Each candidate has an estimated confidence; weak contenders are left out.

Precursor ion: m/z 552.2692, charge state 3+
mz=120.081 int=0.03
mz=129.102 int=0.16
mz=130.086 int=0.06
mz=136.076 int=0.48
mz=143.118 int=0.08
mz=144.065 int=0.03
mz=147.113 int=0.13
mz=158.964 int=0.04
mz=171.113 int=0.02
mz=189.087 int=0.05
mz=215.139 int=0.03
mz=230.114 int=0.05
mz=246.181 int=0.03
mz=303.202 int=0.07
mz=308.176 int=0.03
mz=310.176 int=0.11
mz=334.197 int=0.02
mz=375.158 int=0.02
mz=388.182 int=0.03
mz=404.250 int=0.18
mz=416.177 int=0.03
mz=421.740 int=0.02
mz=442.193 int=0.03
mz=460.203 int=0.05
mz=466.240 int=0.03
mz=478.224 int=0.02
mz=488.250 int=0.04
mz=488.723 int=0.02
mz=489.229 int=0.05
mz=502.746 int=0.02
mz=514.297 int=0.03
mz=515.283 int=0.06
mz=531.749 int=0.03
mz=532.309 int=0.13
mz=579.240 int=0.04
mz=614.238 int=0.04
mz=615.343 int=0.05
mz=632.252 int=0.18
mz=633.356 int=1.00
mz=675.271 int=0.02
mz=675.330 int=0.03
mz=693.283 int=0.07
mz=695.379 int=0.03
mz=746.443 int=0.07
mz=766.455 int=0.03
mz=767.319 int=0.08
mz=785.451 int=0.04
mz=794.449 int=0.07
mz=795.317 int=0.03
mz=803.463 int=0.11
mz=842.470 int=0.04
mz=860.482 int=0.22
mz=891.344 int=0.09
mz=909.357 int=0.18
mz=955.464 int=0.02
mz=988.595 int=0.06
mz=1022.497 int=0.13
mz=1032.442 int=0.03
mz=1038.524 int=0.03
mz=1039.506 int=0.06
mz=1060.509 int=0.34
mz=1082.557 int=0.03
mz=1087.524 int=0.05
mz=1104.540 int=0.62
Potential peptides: {"DTKDN[Deamidated]GYGGITQTGVK": "95%"}
PTMs: deamidation on N5 | Elemental formula: C69H111N19O28 | Precursor mass error: +0.7 ppm | Intensity explained: 64% | Bonds covered: 11 of 15 | Protein match: Beta propeller domain containing protein (NVIE_002220, A0A060HML7) | Neutral mass: 1653.786 Da
Matched peaks:
147.113 → y1
246.181 → y2
303.202 → y3
404.250 → y4
532.309 → y5
633.356 → y6
746.443 → y7
803.463 → y8
860.482 → y9
460.203 → b4
632.252 → b6
795.317 → b7
909.357 → b9
129.102 → y1-H2O
130.086 → y1-NH3
514.297 → y5-H2O
515.283 → y5-NH3
615.343 → y6-H2O
308.176 → y6-H2O++
785.451 → y8-H2O
842.470 → y9-H2O
421.740 → y9-H2O++
442.193 → b4-H2O
614.238 → b6-H2O
891.344 → b9-H2O
189.087 → a2
767.319 → a7
143.118 → internal-GI-CO
171.113 → internal-GI
215.139 → internal-IT
230.114 → internal-TQ
388.182 → internal-TQTG
416.177 → internal-KDN[Deamidated]G
136.076 → Y immonium

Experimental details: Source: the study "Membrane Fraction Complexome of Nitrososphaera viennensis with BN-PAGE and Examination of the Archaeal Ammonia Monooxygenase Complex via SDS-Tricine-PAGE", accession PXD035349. Biological source: Nitrososphaera viennensis EN76. Digestion: trypsin. The peptides were measured on Q Exactive HF. Peaks come from MaxQuant's processed lists, in which most multiply charged fragments are given as 1+.